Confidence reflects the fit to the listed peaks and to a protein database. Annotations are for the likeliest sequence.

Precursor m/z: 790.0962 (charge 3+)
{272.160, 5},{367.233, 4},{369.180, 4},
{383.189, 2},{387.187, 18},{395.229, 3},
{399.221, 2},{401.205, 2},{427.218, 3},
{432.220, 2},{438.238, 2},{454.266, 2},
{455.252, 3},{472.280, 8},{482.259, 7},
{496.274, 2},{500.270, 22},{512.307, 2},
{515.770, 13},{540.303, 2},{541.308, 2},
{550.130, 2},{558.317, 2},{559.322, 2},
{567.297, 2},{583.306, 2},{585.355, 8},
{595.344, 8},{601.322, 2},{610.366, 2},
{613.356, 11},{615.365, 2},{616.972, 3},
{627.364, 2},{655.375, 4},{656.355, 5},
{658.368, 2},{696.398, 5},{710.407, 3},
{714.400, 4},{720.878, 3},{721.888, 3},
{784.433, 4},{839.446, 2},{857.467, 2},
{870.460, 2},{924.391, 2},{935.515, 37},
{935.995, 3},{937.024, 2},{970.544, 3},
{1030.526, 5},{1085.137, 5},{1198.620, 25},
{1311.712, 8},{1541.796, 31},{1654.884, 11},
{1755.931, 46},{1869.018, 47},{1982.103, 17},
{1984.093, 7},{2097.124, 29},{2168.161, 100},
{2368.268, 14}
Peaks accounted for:
432.220 y3
1030.526 y8
515.770 y8^2+
1198.620 y10
1311.712 y11
656.355 y11^2+
720.878 y12^2+
1541.796 y13
1654.884 y14
1755.931 y15
1869.018 y16
1982.103 y17
2097.124 y18
2168.161 y19
272.160 b3
387.187 b4
500.270 b5
613.356 b6
714.400 b7
369.180 b4-H2O
482.259 b5-H2O
595.344 b6-H2O
696.398 b7-H2O
472.280 a5
2368.268 p
399.221 VADI internal
Sequence: TVADIITLTEIPAPPFKEEQR
Conf.: secure, 99%
Calculated mass: 2367.2686 Da
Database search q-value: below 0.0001
From protein: Aminoacyl-histidine dipeptidase (CCNA_03127, A0A0H3CE08)
Organism: Caulobacter vibrioides
Observed mass: 2367.267 Da
Residues the ladder does not order: T1-V2, P12-A13, P14-E18, E19-R21

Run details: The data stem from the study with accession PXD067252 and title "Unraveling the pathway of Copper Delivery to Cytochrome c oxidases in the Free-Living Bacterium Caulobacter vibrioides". Origin (species): Caulobacter vibrioides NA1000. Sample conditions: strain: NA1000; material: whole cells. The peptides result from digestion with trypsin. Data were collected on timsTOF Pro.